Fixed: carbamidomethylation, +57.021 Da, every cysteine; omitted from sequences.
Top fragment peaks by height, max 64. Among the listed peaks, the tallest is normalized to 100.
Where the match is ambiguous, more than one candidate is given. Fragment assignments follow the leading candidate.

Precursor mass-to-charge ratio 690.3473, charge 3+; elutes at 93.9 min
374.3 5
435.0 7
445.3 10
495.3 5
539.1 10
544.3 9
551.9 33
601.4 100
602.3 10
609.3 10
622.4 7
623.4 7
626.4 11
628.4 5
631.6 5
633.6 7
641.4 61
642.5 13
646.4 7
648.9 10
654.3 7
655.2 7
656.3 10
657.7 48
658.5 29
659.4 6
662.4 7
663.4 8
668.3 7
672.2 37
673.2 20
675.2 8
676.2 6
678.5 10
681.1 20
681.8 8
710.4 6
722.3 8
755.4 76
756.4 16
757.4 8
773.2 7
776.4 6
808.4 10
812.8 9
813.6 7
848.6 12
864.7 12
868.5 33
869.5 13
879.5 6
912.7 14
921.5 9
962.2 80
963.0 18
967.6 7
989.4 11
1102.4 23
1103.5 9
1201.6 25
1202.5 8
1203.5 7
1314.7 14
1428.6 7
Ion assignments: 374.3 y3, 445.3 y4, 544.3 y5, 641.4 y6, 755.4 y7, 868.5 y8, 435.0 y8(2+), 967.6 y9, 722.3 y13(2+), 539.1 b4, 626.4 b5, 773.2 b6, 989.4 b8, 1102.4 b9, 551.9 b9(2+), 1201.6 b10, 601.4 b10(2+), 1314.7 b11, 657.7 b11(2+), 1428.6 b12, 812.8 b14(2+), 848.6 b15(2+), 912.7 b16(2+), 962.2 b17(2+), 648.9 y12(2+) or b11-18(2+), 642.5 y6 M+1, 756.4 y7 M+1, 869.5 y8 M+1, 1103.5 b9 M+1, 1202.5 b10 M+1
Peptide: M(diox)EM(ox)VSFSELVLNPVAQVK
Probability correct: 0.85
Calculated mass: 2068.0221 Da
Protein: Cytochrome bd-I ubiquinol oxidase subunit 1 (cydA, P0ABJ9)
Location: 166-183
Protein's organism: Escherichia coli
Neutral mass: 2068.020 Da
Order not shown by the fragments: M1-V4, S7-E8

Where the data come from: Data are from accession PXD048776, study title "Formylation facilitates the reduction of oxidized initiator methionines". The sample material stems from Escherichia coli. The enzyme used for digestion was trypsin. Which fragmentation method? CID. The fragment scans are low resolution (about ±0.5 m/z).